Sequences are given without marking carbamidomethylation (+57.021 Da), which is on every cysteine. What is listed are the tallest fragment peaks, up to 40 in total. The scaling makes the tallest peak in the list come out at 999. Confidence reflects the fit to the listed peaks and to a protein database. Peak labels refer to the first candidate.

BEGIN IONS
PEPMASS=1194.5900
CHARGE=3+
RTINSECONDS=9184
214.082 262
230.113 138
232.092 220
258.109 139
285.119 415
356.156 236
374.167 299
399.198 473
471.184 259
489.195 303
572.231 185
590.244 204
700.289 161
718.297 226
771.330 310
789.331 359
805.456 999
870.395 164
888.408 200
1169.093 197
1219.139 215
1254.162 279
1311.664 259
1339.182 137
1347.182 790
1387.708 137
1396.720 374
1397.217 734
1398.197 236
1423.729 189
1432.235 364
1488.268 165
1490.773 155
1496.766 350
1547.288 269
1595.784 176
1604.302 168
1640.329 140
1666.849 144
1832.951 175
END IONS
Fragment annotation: b_3-H2O 214.082, int(TQ) 230.113, b_3 232.092, int(AAD) 258.109, b_4-H2O 285.119, b_5-H2O 356.156, b_5 374.167, y_4 399.198, b_6-H2O 471.184, b_6 489.195, b_7-H2O 572.231, b_7 590.244, b_8-H2O 700.289, b_8 718.297, b_9-H2O 771.330, b_9 789.331, y_8 805.456, b_10-H2O 870.395, b_10 888.408, y_21²⁺ 1169.093, y_23²⁺ 1254.162, y_24²⁺ 1311.664, y_25²⁺ 1347.182, y_26-H2O²⁺ 1387.708, y_26²⁺ 1396.720, y_26²⁺ isotope 1397.217, y_27-NH3²⁺ 1423.729, y_27²⁺ 1432.235, y_14 1490.773, y_30-NH3²⁺ 1595.784, y_30²⁺ 1604.302
Best candidate: SGSAADTQAVADAVTYQLGFHSIELNEPPLVHTAA via the M+1 peak
Estimated probability: 0.90
Modifications: none; Chemical formula: C157H242N42O54; Monoisotopic mass: 3579.7482 Da; Explained intensity: 84%; Protein match: Proteasome subunit beta type-6 (PSMB6, P28072); Protein positions: 80-114; Taxon: Homo sapiens; Residues the ladder does not order: S1-S3, A13-V14, T15-H21, S22-E27, P28-V31, H32-A35

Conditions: Species: Homo sapiens. Sample conditions: strain: RPE-1; material: cells. Method used for fragmentation: HCD.